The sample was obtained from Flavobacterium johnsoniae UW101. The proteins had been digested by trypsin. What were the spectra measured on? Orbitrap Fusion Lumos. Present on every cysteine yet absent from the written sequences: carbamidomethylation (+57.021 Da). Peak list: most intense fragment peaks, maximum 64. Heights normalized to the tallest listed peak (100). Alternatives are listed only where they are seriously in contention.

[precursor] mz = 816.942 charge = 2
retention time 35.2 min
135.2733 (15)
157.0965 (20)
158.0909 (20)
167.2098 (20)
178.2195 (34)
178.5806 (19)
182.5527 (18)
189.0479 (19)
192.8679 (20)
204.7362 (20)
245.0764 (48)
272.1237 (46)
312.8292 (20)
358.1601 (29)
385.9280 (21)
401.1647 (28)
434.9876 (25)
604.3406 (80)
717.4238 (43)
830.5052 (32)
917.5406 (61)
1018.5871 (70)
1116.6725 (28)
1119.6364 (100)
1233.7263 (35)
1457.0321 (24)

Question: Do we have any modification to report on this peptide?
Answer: No modification to report.

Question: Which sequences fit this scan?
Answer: GVDELTTSLIGNGTKK
Match confidence: confident
Alternative assignments: none found

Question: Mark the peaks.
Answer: y6 = 604.3406, y7 = 717.4238, y8 = 830.5052, y9 = 917.5406, y10 = 1018.5871, y11 = 1119.6364, b2 = 157.0965, b3 = 272.1237, b4 = 401.1647, internal DE = 245.0764, internal DEL = 358.1601

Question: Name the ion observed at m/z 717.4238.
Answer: m/z 717.4238 corresponds to y7, i.e. the last 7 residues (IGNGTKK), charge 1+.

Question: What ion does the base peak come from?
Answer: At m/z 1119.6364 the ion is y11, which denotes the last 11 residues (TTSLIGNGTKK), charge 1+.